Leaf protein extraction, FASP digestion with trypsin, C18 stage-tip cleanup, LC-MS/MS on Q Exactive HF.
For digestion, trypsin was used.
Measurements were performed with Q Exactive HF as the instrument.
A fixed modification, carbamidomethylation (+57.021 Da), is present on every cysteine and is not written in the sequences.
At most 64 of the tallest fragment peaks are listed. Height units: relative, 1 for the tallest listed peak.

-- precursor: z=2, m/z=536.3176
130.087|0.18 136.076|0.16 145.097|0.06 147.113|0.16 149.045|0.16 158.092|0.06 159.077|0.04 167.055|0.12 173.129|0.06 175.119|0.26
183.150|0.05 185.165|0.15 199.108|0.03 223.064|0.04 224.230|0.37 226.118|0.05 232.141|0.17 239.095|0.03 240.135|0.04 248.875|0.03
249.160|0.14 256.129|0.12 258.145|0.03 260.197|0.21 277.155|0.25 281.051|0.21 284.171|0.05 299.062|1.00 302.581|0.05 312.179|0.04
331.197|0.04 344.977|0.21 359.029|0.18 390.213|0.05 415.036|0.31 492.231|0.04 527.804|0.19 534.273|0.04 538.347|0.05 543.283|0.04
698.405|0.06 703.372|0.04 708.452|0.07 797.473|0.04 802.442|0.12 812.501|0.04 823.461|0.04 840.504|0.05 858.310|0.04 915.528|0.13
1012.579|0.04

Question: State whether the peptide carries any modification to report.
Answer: No modification to report.

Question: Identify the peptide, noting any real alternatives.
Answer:
- RLVLTQEGR | very high, 99%

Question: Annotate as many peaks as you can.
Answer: 158.09 (y1-NH3); 175.12 (y1); 232.14 (y2); 527.80 (p-NH3++); 703.37 (y6); 802.44 (y7); 823.46 (b7-NH3); 915.53 (y8)

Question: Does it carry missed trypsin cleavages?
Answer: 1 altogether: after R1.